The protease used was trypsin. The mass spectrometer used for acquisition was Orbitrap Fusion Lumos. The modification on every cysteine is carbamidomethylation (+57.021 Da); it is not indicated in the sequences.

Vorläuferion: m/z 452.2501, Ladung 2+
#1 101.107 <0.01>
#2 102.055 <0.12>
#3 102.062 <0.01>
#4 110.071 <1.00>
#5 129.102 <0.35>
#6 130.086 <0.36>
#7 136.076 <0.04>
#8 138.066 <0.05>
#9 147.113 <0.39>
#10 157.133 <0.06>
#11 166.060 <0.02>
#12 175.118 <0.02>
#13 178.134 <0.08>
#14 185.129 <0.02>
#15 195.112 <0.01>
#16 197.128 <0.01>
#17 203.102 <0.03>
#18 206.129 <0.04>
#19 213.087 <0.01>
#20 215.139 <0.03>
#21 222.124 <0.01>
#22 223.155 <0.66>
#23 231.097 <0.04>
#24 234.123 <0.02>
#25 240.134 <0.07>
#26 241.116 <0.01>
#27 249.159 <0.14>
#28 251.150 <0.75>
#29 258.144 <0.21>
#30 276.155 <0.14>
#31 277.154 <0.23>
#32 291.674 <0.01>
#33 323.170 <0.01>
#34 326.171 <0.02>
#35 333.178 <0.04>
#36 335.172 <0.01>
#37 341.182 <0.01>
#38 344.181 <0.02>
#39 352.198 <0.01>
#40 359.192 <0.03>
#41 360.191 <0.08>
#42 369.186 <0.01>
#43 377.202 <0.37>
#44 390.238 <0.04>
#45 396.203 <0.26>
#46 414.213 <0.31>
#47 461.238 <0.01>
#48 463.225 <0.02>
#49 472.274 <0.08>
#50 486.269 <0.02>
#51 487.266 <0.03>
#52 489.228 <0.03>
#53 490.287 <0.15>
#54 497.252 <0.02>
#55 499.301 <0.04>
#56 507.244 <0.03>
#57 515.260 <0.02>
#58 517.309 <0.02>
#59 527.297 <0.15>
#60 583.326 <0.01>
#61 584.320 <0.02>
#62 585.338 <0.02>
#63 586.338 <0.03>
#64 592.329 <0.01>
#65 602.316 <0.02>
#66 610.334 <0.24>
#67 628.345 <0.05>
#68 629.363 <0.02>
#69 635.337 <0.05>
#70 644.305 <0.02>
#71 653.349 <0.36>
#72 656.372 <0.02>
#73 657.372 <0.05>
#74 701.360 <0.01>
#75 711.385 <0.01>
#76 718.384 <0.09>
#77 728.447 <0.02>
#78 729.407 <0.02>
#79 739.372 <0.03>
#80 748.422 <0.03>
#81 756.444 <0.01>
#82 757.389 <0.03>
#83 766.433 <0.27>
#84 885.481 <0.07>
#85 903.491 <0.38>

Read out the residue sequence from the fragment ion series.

For the precursor at m/z 452.2501 in charge state 2+, the neutral mass is 902.486 Da.

From a start of water plus a proton (19.018), the y ions read from the C-terminal end:
y1 147.113: +128.095 = K
y2 276.155: +129.042 = E
y3 377.202: +101.047 = T
y4 490.287: +113.085 = L/I
y5 653.349: +163.062 = Y
y6 766.433: +113.084 = L/I
Gap between the last y ion and the whole peptide (MH+): 137.06 = H

b series, read from the N-terminus, beginning at a proton (1.007):
b2 251.150: +250.143 = possibly H + L/I
b3 414.213: +163.063 = Y
b4 527.297: +113.084 = L/I
b5 628.345: +101.048 = T
b6 757.389: +129.044 = E
MH+ less water exceeds the last b ion by 128.09, corresponding to K

Match: HLYLTEK, calculated mass 902.486 Da. Telling L from I takes more than these masses.

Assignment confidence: 99%
Assigned peaks:
147.113	y1
276.155	y2
377.202	y3
490.287	y4
653.349	y5
766.433	y6
251.150	b2
414.213	b3
527.297	b4
628.345	b5
757.389	b6
129.102	y1-H2O
130.086	y1-NH3
258.144	y2-H2O
359.192	y3-H2O
472.274	y4-H2O
635.337	y5-H2O
748.422	y6-H2O
396.203	b3-H2O
610.334	b5-H2O
739.372	b6-H2O
223.155	a2
499.301	a4
903.491	precursor
197.128	internal-LT-H2O
203.102	internal-TE-CO
213.087	internal-TE-H2O
215.139	internal-LT
231.097	internal-TE
249.159	internal-LY-CO
277.154	internal-LY
326.171	internal-LTE-H2O
344.181	internal-LTE
390.238	internal-LYL
507.244	internal-YLTE
101.107	imm K
102.055	imm E
110.071	imm H
136.076	imm Y